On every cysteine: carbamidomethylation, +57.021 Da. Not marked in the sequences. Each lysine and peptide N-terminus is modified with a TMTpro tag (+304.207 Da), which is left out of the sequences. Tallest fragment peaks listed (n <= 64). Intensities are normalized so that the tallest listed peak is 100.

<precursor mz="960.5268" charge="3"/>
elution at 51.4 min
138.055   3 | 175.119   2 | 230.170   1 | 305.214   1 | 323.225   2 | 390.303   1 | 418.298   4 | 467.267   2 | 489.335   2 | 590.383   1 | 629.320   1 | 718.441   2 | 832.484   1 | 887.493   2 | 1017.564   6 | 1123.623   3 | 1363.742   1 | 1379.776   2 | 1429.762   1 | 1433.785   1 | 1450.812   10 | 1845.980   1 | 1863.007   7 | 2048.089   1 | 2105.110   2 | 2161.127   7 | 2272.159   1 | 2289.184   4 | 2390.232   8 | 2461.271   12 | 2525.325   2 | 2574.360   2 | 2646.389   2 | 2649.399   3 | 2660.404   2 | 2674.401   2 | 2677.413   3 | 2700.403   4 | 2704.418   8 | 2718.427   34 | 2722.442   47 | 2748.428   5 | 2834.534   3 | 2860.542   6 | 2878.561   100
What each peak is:
- 175.119: y_1 +R
- 887.493: y_8
- 1379.776: y_13
- 1450.812: y_14 +A
- 1863.007: y_18
- 2048.089: y_20 +GQ
- 2105.110: y_21 +G
- 418.298: b_1 +L
- 489.335: b_2 +A
- 590.383: b_3 +T
- 718.441: b_4 +Q
- 832.484: b_6 +GG
- 1017.564: b_8 +GQ
- 1429.762: b_12
- 1123.623: y_10-NH3
- 1433.785: y_14-NH3
- 1845.980: y_18-NH3
- 2272.159: y_23-H2O
- 390.303: a_1
- 305.214: cleaved tag
Matches: {"LATQGGGQPSVEAPAAPRPTATQLTR": "90%"}
Elemental formula: C117[13C]7H208N36[15N]2O40 | Calculated monoisotopic mass: 2878.5586 Da | Precursor mass error: +0.0 ppm | Cleavages seen: 11 of 25 | Source protein: Mitochondrial glutamate carrier 1 (Slc25a22, A0A0G2K5L2) | Position in protein: 150-175 | Species: Rattus norvegicus | Precursor neutral mass: 2878.559 Da | Specificity: one end was not made by the enzyme | Stretches of unproven order: G7-Q8, P9-E12, P14-R18, P19-T25

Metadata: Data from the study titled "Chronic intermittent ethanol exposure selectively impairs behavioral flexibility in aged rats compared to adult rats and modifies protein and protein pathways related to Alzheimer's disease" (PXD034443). The sample was sourced from Rattus norvegicus. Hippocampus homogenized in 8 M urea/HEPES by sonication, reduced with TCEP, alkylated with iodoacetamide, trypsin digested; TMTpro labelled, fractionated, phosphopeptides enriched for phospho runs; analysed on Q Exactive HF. Experimental condition: material: hippocampus; time: aged (70 weeks old at start); tmt mix: ethanol gavage and water gavage rats; fraction: 2. Enzyme used for proteolysis: trypsin. Data acquired on Q Exactive HF.